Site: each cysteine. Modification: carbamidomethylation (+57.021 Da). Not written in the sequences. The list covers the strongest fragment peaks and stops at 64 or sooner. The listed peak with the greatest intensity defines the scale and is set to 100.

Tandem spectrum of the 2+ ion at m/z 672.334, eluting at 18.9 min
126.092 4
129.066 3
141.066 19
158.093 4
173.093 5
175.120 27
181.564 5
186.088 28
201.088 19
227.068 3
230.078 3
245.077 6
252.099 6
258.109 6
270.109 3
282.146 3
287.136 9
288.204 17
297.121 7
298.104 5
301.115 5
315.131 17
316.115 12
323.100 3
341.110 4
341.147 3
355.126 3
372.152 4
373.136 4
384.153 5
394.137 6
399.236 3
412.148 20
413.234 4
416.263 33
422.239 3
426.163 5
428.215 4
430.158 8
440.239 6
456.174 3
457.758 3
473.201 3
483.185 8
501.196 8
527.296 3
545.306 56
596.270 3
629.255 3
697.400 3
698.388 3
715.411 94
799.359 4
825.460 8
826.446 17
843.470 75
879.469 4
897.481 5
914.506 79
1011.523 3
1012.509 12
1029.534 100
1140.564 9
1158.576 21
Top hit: GGAEDAQK[+42.0106]EQIR (99%)
Mods: acetylation on K8
Calculated mass: 1342.6477 Da
Protein match: FACT complex subunit SPT16 (SPT16, P32558)
Taxon: Saccharomyces cerevisiae
Residues the ladder does not order: G1-A3
Fragment assignments: y(8) 1029.534 | y(5) 715.411 | y(7) 914.506 | y(6) 843.470 | y(4) 545.306 | y(3) 416.263 | b(3) 186.088 | y(1) 175.120 | y(9) 1158.576 | b(5)-H2O 412.148 | int AE 201.088 | b(4) 315.131 | y(2) 288.204 | y(6)-NH3 826.446 | int AED 316.115 | y(8)-NH3 1012.509 | a(4) 287.136 | y(9)-H2O 1140.564 | b(5) 430.158 | y(6)-H2O 825.460 | b(6) 501.196 | b(6)-H2O 483.185 | b(4)-H2O 297.121 | int ED 245.077 | int EQ 258.109 | y(7)-NH3 897.481 | int AED-H2O 298.104 | int AE-CO 173.093 | immonium K(ac)-NH3 126.092 | a(3) 158.093 | int GAED 373.136 | y(6)-H2O^2 413.234 | int QK[+42.0106]E 428.215 | b(8) 799.359 | y(4)-H2O 527.296 | y(5)-NH3 698.388 | y(6)^2 422.239 | int GA 129.066 | y(7)^2 457.758 | a(6) 473.201 | y(3)-NH3 399.236 | int ED-H2O 227.068 | y(8)-H2O 1011.523 | b(7) 629.255 | y(5)-H2O 697.400

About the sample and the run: The biological source of the sample is Saccharomyces cerevisiae. The protease used was trypsin. Tandem mass spectra were obtained on Orbitrap Eclipse by means of HCD fragmentation.